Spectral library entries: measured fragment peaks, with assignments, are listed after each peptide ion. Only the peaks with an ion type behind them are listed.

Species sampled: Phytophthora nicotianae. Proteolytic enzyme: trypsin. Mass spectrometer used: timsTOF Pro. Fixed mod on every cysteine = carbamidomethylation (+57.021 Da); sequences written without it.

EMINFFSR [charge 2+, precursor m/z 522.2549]
233.099 : 39 [a2]
245.126 : 13 [y2-NH3]
356.162 : 13 [b3-H2O]
409.221 : 144 [y3]
470.205 : 23 [b4-H2O]
496.224 : 12 [NFFS internal]
556.289 : 424 [y4]
617.279 : 23 [b5-H2O]
653.305 : 225 [y5-NH3]
670.332 : 1000 [y5]
783.418 : 676 [y6]
914.456 : 59 [y7]
Estimated confidence: high, 99%